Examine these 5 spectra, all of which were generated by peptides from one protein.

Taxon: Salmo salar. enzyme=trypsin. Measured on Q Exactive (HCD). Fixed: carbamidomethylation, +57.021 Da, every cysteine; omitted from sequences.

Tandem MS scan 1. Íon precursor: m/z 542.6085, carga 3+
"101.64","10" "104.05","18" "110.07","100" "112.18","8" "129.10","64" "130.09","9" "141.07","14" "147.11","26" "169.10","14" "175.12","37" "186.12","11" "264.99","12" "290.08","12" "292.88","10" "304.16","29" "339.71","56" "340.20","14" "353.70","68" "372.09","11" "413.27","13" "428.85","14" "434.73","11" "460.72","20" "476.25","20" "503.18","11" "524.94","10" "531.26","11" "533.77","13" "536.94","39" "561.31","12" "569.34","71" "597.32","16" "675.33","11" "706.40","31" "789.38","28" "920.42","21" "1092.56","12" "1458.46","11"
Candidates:
- IREAVHMNNKEER, probability 0.99
Peak assignments: immonium M 104.05; immonium H 110.07; y1 175.12; y2 304.16; b6++ 353.70; y7++ 460.72; b8++ 476.25; prec-NH3+++ 536.94; y4 561.31; b5 569.34; b10++ 597.32; b6 706.40; y6 789.38; y7 920.42

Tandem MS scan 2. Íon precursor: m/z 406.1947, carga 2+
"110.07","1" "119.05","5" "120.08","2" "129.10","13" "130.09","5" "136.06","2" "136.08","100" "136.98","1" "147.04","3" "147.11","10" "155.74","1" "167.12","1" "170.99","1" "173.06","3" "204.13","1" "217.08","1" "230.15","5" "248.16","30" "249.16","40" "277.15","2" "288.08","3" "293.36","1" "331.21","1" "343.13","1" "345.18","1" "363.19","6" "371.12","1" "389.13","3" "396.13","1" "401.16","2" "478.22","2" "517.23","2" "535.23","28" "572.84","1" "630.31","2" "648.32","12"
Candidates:
- YLGDDTK, probability 0.99
Peak assignments: y1-H2O 129.10; y1-NH3 130.09; immonium Y 136.08; y1 147.11; GD internal 173.06; DT internal 217.08; y2-H2O 230.15; y2 248.16; a2 249.16; b2 277.15; GDD internal 288.08; y3-H2O 345.18; y3 363.19; GDDT internal 389.13; LGDD internal 401.16; y4 478.22; y5-H2O 517.23; y5 535.23; y6-H2O 630.31; y6 648.32

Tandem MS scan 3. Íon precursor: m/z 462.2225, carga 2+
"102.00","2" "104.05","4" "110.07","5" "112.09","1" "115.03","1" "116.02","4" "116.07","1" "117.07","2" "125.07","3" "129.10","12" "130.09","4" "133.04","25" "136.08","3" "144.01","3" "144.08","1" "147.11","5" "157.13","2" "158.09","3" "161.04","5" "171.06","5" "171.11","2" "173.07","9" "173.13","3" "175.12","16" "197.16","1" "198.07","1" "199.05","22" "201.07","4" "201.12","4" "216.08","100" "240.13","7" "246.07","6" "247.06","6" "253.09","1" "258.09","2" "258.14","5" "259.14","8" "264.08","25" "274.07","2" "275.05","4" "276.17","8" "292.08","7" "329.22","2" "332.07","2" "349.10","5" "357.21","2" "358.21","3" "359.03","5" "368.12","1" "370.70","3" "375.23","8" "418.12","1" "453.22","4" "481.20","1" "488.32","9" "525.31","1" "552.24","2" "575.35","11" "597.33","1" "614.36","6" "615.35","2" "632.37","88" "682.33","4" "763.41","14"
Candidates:
- CMGSLVTR, probability 0.90
Peak assignments: immonium M 104.05; immonium R-NH3 112.09; a1 133.04; y1-NH3 158.09; SL-CO internal 173.13; y1 175.12; SL internal 201.12; GSL-H2O internal 240.13; GSL internal 258.14; y2-NH3 259.14; a2 264.08; b2-H2O 274.07; y2 276.17; b2 292.08; b3 349.10; GSLV internal 357.21; y3-NH3 358.21; y3 375.23; b4-H2O 418.12; prec-H2O++ 453.22; y4 488.32; y5 575.35; y6-H2O 614.36; y6-NH3 615.35; y6 632.37; y7 763.41

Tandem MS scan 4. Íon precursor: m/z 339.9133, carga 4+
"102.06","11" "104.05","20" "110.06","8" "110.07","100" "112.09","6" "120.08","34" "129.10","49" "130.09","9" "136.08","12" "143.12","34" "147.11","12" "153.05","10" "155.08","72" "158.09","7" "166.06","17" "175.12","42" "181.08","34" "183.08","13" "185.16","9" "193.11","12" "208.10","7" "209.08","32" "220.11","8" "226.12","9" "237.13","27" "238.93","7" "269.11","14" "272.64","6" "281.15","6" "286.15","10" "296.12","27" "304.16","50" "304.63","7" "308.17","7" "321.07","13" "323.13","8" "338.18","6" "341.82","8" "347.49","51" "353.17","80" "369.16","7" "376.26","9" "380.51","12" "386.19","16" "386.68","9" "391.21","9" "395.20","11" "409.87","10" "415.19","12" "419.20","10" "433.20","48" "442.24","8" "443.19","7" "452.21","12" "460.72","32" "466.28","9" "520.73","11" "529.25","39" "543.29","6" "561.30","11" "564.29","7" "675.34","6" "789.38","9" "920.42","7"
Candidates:
- EAVHMNNKEER, probability 0.99
Peak assignments: a1 102.06; immonium M 104.05; immonium H 110.07; immonium R-NH3 112.09; y1-NH3 158.09; y1 175.12; b2-H2O 183.08; y3-H2O++ 208.10; VH internal 237.13; HM internal 269.11; y4-NH3++ 272.64; y4++ 281.15; y2-H2O 286.15; y2 304.16; AVH internal 308.17; y5++ 338.18; y8+++ 353.17; y9+++ 386.19; y6-NH3++ 386.68; y6++ 395.20; y10+++ 409.87; y3-H2O 415.19; b4-H2O 419.20; y3 433.20; y7-NH3++ 452.21; y7++ 460.72; y8-NH3++ 520.73; y8++ 529.25; y4-H2O 543.29; y4 561.30; y5 675.34; y6 789.38; y7 920.42

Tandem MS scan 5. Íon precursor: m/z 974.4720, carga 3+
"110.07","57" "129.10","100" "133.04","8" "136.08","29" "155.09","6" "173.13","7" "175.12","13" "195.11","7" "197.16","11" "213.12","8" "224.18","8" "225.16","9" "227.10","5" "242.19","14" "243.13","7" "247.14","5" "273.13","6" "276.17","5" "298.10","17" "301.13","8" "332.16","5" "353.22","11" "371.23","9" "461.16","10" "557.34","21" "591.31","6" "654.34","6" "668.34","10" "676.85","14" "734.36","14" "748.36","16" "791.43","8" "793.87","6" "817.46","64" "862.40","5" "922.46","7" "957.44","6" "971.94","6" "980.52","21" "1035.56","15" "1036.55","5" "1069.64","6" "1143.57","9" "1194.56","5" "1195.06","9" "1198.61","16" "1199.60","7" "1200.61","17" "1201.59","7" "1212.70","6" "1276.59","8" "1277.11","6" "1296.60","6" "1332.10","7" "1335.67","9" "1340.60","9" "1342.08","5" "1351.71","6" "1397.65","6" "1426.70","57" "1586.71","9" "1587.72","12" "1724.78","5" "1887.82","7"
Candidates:
- KLEYGSIMIYHCPEGYYPYPALTR, probability 0.99
Peak assignments: immonium H 110.07; immonium C(cam) 133.04; immonium Y 136.08; y1 175.12; b2-H2O 224.18; b2-NH3 225.16; PE internal 227.10; b2 242.19; LE internal 243.13; YH-CO internal 273.13; y2 276.17; HC internal 298.10; YH internal 301.13; SIM internal 332.16; b3-H2O 353.22; b3 371.23; YHC internal 461.16; y5 557.34; b5 591.31; b11++ 668.34; b12++ 748.36; b7 791.43; y13++ 793.87; y7 817.46; y14++ 862.40; b8 922.46; y8 980.52; b9 1035.56; y9 1143.57; y20++ 1194.56; y20++ M+1 1195.06; b10 1198.61; y10 1200.61; y22-NH3++ 1332.10; b11 1335.67; y22++ 1340.60; y12 1426.70; y13 1586.71; y13 M+1 1587.72

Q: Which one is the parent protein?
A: C3/C5 convertase (LOC106563698, A0A1S3L2E5).

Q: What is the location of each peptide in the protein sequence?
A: KLEYGSIMIYHCPEGYYPYPALTR (47-70), IREAVHMNNKEER (399-411), EAVHMNNKEER (401-411), CMGSLVTR (506-513), YLGDDTK (757-763).

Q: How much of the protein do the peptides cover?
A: The protein has 773 residues and they cover 52 of them (7%).